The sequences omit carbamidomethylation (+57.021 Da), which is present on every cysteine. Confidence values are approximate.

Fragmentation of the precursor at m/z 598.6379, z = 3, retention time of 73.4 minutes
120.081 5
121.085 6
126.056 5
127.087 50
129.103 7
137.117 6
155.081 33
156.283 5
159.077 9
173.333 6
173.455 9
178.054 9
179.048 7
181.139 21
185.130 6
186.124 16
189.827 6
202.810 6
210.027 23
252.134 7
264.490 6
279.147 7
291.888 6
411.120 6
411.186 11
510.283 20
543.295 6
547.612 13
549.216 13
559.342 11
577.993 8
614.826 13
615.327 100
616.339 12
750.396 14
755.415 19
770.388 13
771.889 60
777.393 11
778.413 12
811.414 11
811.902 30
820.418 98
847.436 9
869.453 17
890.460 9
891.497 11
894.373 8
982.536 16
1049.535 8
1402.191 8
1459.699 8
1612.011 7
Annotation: y1 at 181.14, y10^2 at 615.33, y13^2 at 771.89, y14^2 at 820.42, b2 at 155.08, b3 at 252.13, y14-H2O^2 at 811.41, y14-NH3^2 at 811.90, a2 at 127.09, int. PPTD at 411.19
Shortlist:
1. GPPPTDPYGR(+6.02)PPPYDR(+6.02) 90%
Formula: C69[13C]12H116N22O24
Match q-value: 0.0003
Order not shown by the fragments: G1-P2, P4-D6, P7-D15

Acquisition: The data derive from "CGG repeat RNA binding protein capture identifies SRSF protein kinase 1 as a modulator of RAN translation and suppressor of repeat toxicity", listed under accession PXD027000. Source organism: Homo sapiens. The sample: strain: HEK293T; material: cells; extract: FLAG pull-down of PP7-tagged RNA. Digestion protease: trypsin. Acquisition details: instrument Orbitrap Fusion, fragmentation HCD.